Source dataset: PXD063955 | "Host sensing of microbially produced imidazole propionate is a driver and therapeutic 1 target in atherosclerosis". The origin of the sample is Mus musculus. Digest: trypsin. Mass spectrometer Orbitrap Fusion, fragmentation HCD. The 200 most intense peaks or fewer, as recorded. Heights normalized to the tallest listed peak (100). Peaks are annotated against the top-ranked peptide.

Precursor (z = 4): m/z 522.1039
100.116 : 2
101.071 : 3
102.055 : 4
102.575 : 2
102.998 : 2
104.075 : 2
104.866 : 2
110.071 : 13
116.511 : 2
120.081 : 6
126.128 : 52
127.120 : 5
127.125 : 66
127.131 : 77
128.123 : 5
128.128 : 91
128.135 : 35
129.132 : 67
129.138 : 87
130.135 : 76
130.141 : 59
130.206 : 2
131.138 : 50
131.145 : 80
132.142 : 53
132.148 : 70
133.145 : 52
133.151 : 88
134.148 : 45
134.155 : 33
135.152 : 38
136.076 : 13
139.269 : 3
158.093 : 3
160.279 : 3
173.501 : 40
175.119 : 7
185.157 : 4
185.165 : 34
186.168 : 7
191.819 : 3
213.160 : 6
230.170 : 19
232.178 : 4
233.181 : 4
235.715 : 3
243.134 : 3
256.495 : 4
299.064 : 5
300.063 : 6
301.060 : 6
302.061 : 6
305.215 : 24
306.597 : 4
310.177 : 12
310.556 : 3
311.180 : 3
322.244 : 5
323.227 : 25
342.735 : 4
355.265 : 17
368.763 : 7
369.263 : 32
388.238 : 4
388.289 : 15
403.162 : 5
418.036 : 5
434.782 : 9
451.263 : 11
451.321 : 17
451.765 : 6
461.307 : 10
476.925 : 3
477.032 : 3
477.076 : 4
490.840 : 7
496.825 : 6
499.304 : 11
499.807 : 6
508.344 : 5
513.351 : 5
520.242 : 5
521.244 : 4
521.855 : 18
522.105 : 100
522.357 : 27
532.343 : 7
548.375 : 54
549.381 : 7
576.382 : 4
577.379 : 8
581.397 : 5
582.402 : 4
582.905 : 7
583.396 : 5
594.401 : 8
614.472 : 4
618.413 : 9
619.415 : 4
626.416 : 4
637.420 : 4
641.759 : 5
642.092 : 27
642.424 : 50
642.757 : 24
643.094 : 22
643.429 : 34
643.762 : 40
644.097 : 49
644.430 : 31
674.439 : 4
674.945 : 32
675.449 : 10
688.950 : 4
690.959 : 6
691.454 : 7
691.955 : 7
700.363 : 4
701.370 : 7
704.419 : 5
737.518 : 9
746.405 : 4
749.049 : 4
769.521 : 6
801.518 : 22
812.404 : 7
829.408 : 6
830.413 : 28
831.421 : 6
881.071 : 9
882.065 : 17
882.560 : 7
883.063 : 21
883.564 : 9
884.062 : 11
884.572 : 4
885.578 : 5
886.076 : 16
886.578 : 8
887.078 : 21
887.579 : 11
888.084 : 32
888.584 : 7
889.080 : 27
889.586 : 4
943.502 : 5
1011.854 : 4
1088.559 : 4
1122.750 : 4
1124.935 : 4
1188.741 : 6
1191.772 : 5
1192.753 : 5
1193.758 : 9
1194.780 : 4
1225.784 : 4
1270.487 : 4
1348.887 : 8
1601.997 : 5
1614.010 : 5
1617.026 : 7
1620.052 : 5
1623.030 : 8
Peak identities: 522.105 [prec^4+] | 128.128 [reporter] | 133.151 [reporter] | 129.138 [reporter] | 131.145 [reporter] | 127.131 [reporter] | 130.135 [reporter] | 132.148 [reporter] | 129.132 [reporter] | 127.125 [reporter] | 130.141 [reporter] | 548.375 [y2] | 132.142 [reporter] | 133.145 [reporter] | 126.128 [reporter] | 131.138 [reporter] | 134.148 [reporter] | 135.152 [reporter] | 128.135 [reporter] | 134.155 [reporter] | 674.945 [y7^2+] | 369.263 [b1^2+] | 522.357 [prec^4+ M+1] | 305.215 [tag ion] | 451.321 [y1] | 675.449 [y7^2+ M+1] | 461.307 [b3^2+] | 737.518 [b1] | 1348.887 [y7] | 490.840 [y3^2+] | 549.381 [y2 M+1] | 582.905 [y5^2+] | 769.521 [b6^2+] | 496.825 [b4^2+] | 513.351 [b6^3+] | 128.123 [reporter] | 127.120 [reporter] | 626.416 [y6^2+]
Shortlist:
1) [TMTpro]-K[TMTpro]PSALK[TMTpro]PK[TMTpro], probability 0.99
Chemical formula: C72[13C]28H173N15[15N]8O22; Calculated mass: 2084.3828 Da; Source protein: Microtubule-associated protein 1B (Map1b, P14873); Position in protein: 748-755